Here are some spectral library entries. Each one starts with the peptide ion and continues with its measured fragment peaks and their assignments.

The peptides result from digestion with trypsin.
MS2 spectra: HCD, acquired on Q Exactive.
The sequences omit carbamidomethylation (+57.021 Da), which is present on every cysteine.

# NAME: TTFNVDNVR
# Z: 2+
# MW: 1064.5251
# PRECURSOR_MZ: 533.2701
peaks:
(101.072 0.02), (103.055 0.02), (110.072 0.02), (112.076 0.10), (112.084 0.02), (113.072 0.02), (115.087 0.02), (120.081 0.79) "F immonium", (129.102 0.04), (130.086 0.47),
(136.077 0.02), (141.066 0.04), (146.097 0.02), (157.097 0.17), (158.093 0.02) "y1-NH3", (159.077 0.05), (175.106 0.40) "a2", (185.092 0.18) "b2-H2O", (186.124 0.04) "int. NV-CO", (203.102 0.24) "b2",
(203.120 0.02), (210.025 0.02), (211.651 0.02), (214.120 0.02) "int. NV", (217.098 0.05), (221.128 0.16) "int. TF-CO", (230.077 0.02) "int. DN", (231.112 0.02) "int. TF-H2O", (234.124 0.03) "int. FN-CO", (245.092 0.03),
(249.124 0.04) "int. TF", (260.108 0.02), (260.139 0.05), (262.118 0.17) "int. FN", (274.188 0.04) "y2", (288.134 0.04), (314.148 0.02), (316.164 0.03), (329.146 0.03) "int. NVD", (332.160 0.09) "b3-H2O",
(361.190 0.02) "int. FNV", (371.204 0.04) "y3-NH3", (388.230 0.34) "y3", (401.186 0.02), (419.193 0.02), (423.714 0.02), (464.215 0.02) "b4", (486.231 0.02) "y4-NH3", (502.252 0.02), (503.258 0.42) "y4",
(513.241 0.02), (585.295 0.02) "y5-NH3", (602.326 0.44) "y5", (612.310 0.04), (682.313 0.02), (699.345 0.13) "y6-NH3", (716.369 0.85) "y6", (727.335 0.04), (846.413 0.09) "y7-NH3", (863.438 1.00) "y7",
(874.407 0.04), (947.450 0.02), (964.486 0.07) "y8", (975.457 0.02)
//
Est. probability: 99%

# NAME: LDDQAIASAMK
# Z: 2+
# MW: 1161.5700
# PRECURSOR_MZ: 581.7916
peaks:
(101.072 0.10) "Q immonium", (110.072 0.11), (117.972 0.06), (120.082 0.13), (126.914 0.06), (129.103 0.39) "y1-H2O", (130.086 0.14) "y1-NH3", (133.061 0.10), (135.658 0.06), (136.075 0.17),
(136.919 0.06), (147.113 0.25) "y1", (170.118 0.11), (178.053 0.23), (183.113 0.20), (183.149 0.08), (183.746 0.07), (187.143 0.13), (197.129 0.07), (201.125 0.39) "a2",
(210.025 0.14), (212.104 0.07), (215.140 0.68), (229.119 0.33) "b2", (231.062 0.07), (243.134 1.00), (244.092 0.17), (278.153 0.12) "y2", (284.124 0.14), (315.128 0.14) "int. DQA",
(344.147 0.11) "b3", (359.118 0.10) "int. DDQ", (361.173 0.08), (411.204 0.24), (430.156 0.13) "int. DDQA", (431.736 0.16), (436.226 0.34) "y4", (447.190 0.07), (468.059 0.08), (507.263 0.59) "y5",
(543.241 0.10) "b5", (554.379 0.09), (563.284 0.13), (576.226 0.21), (620.344 0.53) "y6", (634.317 0.09), (650.326 0.08), (675.300 0.10), (691.381 0.62) "y7", (724.349 0.10),
(802.411 0.18) "y8-NH3", (819.439 0.16) "y8", (821.404 0.70), (862.459 0.20), (870.435 0.09), (920.477 0.12), (934.467 0.40) "y9", (1031.479 0.07) "y10-H2O", (1049.487 0.43) "y10"
//
Est. probability: 99%

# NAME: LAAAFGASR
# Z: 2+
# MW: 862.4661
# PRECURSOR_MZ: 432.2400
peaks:
(110.072 0.24), (120.081 0.21) "F immonium", (129.102 0.13), (136.076 0.22), (143.082 0.09) "int. AA", (157.134 0.48) "a2", (160.043 0.08), (173.129 0.09), (175.120 0.22) "y1", (178.053 0.28),
(185.129 0.59) "b2", (199.778 0.08), (210.026 0.26), (256.168 0.21) "b3", (345.670 0.13), (390.210 0.29) "y4", (414.209 0.08), (448.211 0.09), (488.484 0.08), (537.279 0.42) "y5",
(608.313 0.33) "y6", (679.352 1.00) "y7", (750.395 0.34) "y8"
//
Est. probability: 99%